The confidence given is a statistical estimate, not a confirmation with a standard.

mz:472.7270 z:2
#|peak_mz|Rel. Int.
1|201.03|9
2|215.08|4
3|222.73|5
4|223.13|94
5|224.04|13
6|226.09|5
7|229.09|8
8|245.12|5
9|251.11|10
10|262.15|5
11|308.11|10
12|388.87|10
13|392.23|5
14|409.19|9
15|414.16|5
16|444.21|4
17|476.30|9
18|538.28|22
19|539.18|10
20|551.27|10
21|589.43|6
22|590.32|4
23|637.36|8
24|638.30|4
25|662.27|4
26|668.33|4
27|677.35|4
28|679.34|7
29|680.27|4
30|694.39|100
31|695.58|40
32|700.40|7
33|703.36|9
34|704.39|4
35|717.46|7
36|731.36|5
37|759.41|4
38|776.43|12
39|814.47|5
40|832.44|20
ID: SYGVEFSR
Posterior probability: 0.99
Modifications: none; Theoretical neutral mass: 943.4399 Da; Precursor error: -0.5 ppm; Bonds covered: 5 of 7
Fragment matches: 223.13 = a2, 245.12 = y2-NH3, 251.11 = b2, 262.15 = y2, 308.11 = b3, 392.23 = y3-NH3, 409.19 = y3, 538.28 = y4, 539.18 = y4 iso1, 637.36 = y5, 638.30 = y5 iso1, 677.35 = y6-NH3, 694.39 = y6, 695.58 = y6 iso1

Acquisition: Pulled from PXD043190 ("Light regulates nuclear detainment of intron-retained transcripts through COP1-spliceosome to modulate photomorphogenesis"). organism=Arabidopsis thaliana. Conditions of this sample: genotype: DCS6 overexpression (YFP tag); treatment: immunoprecipitation bait DCS6 (YFP tag). Digestion: trypsin. Instrument used: Orbitrap Fusion. Fragmentation used: HCD. MS2 resolution: low (0.5 m/z tolerance).